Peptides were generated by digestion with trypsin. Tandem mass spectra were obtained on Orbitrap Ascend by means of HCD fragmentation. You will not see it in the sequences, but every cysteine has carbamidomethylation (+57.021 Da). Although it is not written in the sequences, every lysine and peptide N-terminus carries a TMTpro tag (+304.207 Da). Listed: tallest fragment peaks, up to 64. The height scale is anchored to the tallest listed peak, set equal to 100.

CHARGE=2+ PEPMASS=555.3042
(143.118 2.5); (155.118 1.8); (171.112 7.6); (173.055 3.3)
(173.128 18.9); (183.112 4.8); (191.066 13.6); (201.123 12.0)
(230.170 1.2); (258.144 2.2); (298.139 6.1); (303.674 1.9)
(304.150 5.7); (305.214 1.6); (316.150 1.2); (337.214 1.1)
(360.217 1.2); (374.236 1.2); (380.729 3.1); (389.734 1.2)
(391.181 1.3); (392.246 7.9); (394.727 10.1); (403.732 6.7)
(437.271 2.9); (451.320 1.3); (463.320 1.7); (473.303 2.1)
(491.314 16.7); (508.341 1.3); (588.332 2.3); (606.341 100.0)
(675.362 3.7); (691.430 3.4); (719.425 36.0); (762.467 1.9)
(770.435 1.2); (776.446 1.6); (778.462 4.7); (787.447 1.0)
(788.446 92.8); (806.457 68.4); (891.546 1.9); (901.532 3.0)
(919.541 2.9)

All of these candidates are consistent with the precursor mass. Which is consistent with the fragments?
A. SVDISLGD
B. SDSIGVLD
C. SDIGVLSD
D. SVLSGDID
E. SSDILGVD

A, that is, SVDISLGD. Count of matched b and y ions: 9 for A, 1 for B, 2 for C, 3 for D and 1 for E.

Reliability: confident, 99%
Assigned peaks:
- 191.066: y2
- 304.150: y3
- 391.181: y4
- 392.246: b1
- 491.314: b2
- 606.341: b3
- 719.425: b4
- 806.457: b5
- 919.541: b6
- 173.055: y2-H2O
- 473.303: b2-H2O
- 588.332: b3-H2O
- 788.446: b5-H2O
- 901.532: b6-H2O
- 463.320: a2
- 691.430: a4
- 778.462: a5
- 891.546: a6
- 143.118: int LG-CO
- 171.112: int LG
- 173.128: int IS-CO
- 183.112: int IS-H2O
- 201.123: int IS
- 258.144: int SLG
- 298.139: int DIS-H2O
- 316.150: int DIS
- 305.214: intact tag